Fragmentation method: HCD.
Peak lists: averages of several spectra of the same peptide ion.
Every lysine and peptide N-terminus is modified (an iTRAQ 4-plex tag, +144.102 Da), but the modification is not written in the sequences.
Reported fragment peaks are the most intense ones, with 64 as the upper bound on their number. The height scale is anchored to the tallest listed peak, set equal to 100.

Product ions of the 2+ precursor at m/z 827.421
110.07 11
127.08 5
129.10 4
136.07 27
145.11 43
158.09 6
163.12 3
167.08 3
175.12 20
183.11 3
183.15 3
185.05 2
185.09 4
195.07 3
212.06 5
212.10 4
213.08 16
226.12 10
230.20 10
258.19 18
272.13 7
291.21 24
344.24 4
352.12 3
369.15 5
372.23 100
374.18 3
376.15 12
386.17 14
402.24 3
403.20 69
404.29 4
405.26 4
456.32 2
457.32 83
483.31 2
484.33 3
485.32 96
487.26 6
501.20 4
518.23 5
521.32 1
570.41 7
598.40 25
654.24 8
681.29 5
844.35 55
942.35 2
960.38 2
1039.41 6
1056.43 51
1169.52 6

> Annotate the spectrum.
372.23	b2
485.32	b3
457.32	a3
403.20	y3
844.35	y6
1056.43	y8
145.11	tag ion
136.07	Imm-Y
598.40	b4
175.12	y1
258.19	b1
213.08	int PD
386.17	y3-NH3
376.15	int PDY
230.20	a1
654.24	int PDYYD
570.41	a4
272.13	y2-NH3
1169.52	y9
1039.41	y8-NH3
158.09	y1-NH3
518.23	y4
681.29	y5
501.20	y4-NH3
344.24	a2
185.09	int PD-CO
942.35	y7-NH3

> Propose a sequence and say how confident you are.
INIIPDYYDNNR
Match probability: 0.99
Close rivals: -